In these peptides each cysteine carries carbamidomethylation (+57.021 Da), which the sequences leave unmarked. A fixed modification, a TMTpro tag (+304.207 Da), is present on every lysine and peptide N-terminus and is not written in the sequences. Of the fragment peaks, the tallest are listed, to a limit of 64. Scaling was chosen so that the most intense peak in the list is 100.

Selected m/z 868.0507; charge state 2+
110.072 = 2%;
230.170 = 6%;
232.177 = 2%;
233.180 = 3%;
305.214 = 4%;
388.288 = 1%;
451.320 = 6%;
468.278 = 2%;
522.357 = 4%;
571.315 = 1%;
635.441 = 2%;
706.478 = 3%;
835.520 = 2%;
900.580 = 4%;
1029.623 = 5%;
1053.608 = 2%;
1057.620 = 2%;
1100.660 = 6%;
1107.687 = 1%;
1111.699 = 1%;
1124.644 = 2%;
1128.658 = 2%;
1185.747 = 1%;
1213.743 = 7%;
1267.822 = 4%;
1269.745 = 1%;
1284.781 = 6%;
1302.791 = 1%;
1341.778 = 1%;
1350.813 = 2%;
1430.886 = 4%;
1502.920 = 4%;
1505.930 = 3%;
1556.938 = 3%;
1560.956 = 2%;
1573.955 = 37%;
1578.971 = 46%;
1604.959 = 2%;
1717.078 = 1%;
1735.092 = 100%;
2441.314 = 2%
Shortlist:
1) YKEALAK (prob. 99%)
Calculated mass: 1734.0861 Da | Precursor mass error: +0.4 ppm | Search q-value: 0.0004 | Organism: Python bivittatus | Neutral mass: 1734.087 Da | Order not shown by the fragments: none
Annotation: 305.214 [tag ion]; 451.320 [y1]; 468.278 [b1]; 522.357 [y2]; 635.441 [y3]; 706.478 [y4]; 835.520 [y5]; 900.580 [b2]; 1029.623 [b3]; 1100.660 [b4]; 1185.747 [a5]; 1213.743 [b5]; 1267.822 [y6]; 1284.781 [b6]; 1735.092 [parent]

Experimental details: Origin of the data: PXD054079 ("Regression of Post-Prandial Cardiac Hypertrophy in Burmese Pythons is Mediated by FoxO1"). organism=Python bivittatus. Experimental condition: material: heart ventricle tissue; mixed: pooled feeding timepoints (TMT multiplex). The protein sample was treated with trypsin for digestion. Acquisition was done on Q Exactive HF-X. Fragment m/z values are singly charged equivalents where a charge could be assigned, and as recorded otherwise.